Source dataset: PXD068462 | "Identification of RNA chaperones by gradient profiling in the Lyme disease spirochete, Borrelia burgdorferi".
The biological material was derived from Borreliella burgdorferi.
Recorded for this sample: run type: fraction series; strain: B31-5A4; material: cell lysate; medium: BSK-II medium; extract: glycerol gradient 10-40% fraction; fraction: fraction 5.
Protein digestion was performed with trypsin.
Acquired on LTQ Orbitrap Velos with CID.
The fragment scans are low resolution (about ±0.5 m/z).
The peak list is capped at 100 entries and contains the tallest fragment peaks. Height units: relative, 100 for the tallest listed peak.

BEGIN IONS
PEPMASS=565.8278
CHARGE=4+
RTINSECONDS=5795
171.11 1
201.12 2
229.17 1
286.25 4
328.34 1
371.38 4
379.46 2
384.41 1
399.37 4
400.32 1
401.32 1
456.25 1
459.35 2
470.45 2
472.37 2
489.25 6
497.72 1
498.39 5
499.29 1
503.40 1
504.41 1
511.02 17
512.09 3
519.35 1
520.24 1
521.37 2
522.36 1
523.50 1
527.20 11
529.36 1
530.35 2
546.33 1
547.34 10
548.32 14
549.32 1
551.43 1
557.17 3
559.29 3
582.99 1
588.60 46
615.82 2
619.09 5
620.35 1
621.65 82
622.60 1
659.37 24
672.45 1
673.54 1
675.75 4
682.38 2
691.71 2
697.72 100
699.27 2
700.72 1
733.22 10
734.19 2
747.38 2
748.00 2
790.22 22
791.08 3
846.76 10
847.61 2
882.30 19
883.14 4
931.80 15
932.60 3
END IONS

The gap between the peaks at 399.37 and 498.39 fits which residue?
With a residue mass of 99.07, valine (V) matches the gap of 99.02.

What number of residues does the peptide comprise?
It contains 21 residues.

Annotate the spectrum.
mz,ion
511.02,y9^2
619.09,y11^2
675.75,y12^2
733.22,y13^2
489.25,y13^3
790.22,y14^2
527.20,y14^3
846.76,y15^2
882.30,y16^2
588.60,y16^3
931.80,y17^2
659.37,y18^3
697.72,y19^3
286.25,b3
399.37,b4
498.39,b5
371.38,a4
400.32,b4 iso1
499.29,b5 iso1

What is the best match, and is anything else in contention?
GIDIVAINDLTDPKTLAHLLK 0.99